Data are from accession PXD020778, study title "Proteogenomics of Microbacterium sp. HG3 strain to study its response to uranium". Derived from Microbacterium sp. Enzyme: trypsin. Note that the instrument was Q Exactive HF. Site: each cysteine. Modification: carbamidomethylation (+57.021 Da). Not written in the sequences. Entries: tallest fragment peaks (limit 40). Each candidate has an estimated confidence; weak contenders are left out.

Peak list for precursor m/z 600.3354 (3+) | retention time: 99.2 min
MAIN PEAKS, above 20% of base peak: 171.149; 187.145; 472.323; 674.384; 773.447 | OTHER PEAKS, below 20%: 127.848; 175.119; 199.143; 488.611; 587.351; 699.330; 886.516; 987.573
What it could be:
#1 VVGQDEAITLVSDAIIR (very strong, 99%)
Intensity explained: 87%
Bonds covered: 8 of 16
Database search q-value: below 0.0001
Source protein: Chaperone protein ClpB (clpB_1, A0A4Y4B7Q1)
Measured neutral mass: 1797.984 Da
Marked peaks: y6 = 674.384, y7 = 773.447, a2 = 171.149, y4 = 472.323, y1 = 175.119, y5 = 587.351, b2 = 199.143, y9 = 987.573, b7 = 699.330